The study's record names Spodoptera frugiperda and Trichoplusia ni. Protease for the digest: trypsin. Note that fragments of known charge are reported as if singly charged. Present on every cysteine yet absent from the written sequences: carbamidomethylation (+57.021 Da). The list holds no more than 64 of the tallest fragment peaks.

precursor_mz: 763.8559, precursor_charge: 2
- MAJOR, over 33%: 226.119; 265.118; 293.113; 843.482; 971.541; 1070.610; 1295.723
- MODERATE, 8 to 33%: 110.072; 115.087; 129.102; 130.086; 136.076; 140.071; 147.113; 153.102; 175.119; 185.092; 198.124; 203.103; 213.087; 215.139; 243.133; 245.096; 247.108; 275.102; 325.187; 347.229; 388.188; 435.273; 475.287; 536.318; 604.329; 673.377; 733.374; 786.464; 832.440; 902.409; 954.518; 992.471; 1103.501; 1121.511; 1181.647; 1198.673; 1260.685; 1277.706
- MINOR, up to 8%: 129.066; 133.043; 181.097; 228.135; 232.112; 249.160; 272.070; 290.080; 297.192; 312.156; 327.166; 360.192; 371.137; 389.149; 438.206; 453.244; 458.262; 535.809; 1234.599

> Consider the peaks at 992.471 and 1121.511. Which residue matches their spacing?
With a residue mass of 129.043, glutamate (E) matches the gap of 129.040.

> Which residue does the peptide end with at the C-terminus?
K = lysine.

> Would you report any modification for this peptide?
No reportable modification.

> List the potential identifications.
EYIECVEEQSIK
Confidence: near certain, 99%

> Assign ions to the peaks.
147.113  y1 +K
347.229  y3 +SI
475.287  y4 +Q
604.329  y5 +E
733.374  y6 +E
832.440  y7 +V
992.471  y8 +C
1121.511  y9 +E
1234.599  y10 +I
293.113  b2 +EY
129.102  y1-H2O
130.086  y1-NH3
458.262  y4-NH3
1103.501  y9-H2O
275.102  b2-H2O
388.188  b3-H2O
265.118  a2
371.137  int. ECV-H2O
389.149  int. ECV
133.043  immonium C(cam)
136.076  immonium Y

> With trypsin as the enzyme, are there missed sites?
Missed cleavages: none.

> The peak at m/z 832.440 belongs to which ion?
For m/z 832.440, the assignment is y7: the last 7 residues (VEEQSIK), charge 1+.

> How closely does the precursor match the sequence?
The mass error is +0.1 ppm, as the calculated m/z is 763.8558.